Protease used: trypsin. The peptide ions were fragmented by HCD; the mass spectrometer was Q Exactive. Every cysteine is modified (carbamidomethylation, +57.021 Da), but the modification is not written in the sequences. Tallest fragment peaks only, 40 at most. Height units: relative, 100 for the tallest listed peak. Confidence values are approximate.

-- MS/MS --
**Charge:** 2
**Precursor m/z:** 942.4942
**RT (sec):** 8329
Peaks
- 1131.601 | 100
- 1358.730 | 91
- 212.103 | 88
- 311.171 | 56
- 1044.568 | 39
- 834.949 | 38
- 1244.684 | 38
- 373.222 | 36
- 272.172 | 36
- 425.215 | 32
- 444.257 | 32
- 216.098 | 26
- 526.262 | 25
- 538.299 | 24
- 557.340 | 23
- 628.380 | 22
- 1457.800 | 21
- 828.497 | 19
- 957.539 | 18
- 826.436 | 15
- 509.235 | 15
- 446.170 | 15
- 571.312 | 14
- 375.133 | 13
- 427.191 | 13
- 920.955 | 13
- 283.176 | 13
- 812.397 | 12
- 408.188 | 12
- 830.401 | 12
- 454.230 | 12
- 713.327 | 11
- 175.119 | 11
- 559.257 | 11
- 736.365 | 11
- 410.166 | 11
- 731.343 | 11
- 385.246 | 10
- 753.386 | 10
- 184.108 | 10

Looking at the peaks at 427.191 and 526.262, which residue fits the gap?
The gap amounts to 99.071; the matching residue is valine (V) at residue mass 99.068.

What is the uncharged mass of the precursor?
Using (m/z − 1.00728) × 2, the mass is 1882.974 Da.

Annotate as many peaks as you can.
m/z 175.119: y1
m/z 184.108: NP-CO internal
m/z 212.103: NP internal
m/z 216.098: b2
m/z 272.172: y2
m/z 311.171: PNV internal
m/z 373.222: y3
m/z 385.246: SLAL internal
m/z 410.166: b4-NH3
m/z 425.215: NPNV internal
m/z 427.191: b4
m/z 444.257: y4
m/z 509.235: b5-NH3
m/z 526.262: b5
m/z 538.299: PNVNL internal
m/z 557.340: y5
m/z 628.380: y6
m/z 736.365: b7-NH3
m/z 753.386: b7
m/z 826.436: y16-NH3 2+
m/z 828.497: y8
m/z 834.949: y16 2+
m/z 957.539: y9
m/z 1044.568: y10
m/z 1131.601: y11
m/z 1244.684: y12
m/z 1358.730: y13
m/z 1457.800: y14

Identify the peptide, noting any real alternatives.
TNPNVNLSSESLALATPR
Confidence: 0.99
Also possible: n/a